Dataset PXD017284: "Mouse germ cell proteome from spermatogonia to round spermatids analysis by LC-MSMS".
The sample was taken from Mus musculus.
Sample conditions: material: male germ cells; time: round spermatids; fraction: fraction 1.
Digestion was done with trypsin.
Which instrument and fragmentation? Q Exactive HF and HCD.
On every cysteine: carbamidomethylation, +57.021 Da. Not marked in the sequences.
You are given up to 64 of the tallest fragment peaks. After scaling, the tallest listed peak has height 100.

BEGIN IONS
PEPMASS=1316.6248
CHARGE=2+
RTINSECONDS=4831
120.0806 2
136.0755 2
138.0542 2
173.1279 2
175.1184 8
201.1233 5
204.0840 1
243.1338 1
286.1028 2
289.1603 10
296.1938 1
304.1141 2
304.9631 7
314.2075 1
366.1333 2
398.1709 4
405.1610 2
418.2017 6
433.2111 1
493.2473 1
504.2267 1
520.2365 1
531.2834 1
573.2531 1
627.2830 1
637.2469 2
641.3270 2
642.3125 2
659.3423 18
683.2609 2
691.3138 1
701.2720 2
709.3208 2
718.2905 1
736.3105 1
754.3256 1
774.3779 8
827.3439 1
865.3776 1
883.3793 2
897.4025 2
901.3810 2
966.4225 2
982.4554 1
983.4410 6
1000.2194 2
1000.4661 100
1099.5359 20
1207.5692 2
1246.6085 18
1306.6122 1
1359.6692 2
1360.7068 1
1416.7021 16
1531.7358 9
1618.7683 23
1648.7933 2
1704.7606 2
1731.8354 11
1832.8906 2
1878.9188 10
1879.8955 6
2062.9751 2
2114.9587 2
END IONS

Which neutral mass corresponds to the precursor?
Take the m/z, subtract 1.00728, multiply what remains by 2, and you get 2631.235 Da.

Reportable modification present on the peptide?
None to report.

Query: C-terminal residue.
R (arginine).

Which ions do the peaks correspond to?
{"imm F": 120.08, "imm Y": 136.08, "a2": 173.13, "y1": 175.12, "b2": 201.12, "internal LE": 243.13, "internal STD-H2O": 286.10, "y2": 289.16, "internal STD": 304.11, "internal SYF": 398.17, "internal TSTD": 405.16, "y3": 418.20, "b5": 504.23, "y4": 531.28, "b6-H2O": 573.25, "y5-H2O": 641.33, "y5-NH3": 642.31, "y5": 659.34, "b7-H2O": 736.31, "b7": 754.33, "y6": 774.38, "b8-H2O": 883.38, "b8": 901.38, "y8-H2O": 982.46, "y8-NH3": 983.44, "y8": 1000.47, "y9": 1099.54, "y21-H2O^2": 1207.57, "y10": 1246.61, "y11": 1359.67, "y12": 1416.70, "y13": 1531.74, "y14": 1618.77, "y15": 1731.84, "y16": 1878.92}

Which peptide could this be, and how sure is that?
VTSTDSYFLSDGLFVPEDQLENR (99%)

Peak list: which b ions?
b2, b5, b7 and b8.

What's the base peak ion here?
Identity of m/z 1000.4661: y8 - the last 8 residues (PEDQLENR), charge 1+.

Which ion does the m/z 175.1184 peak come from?
The peak at m/z 175.1184 is the ion y1, which here means the last residue (R), charge 1+.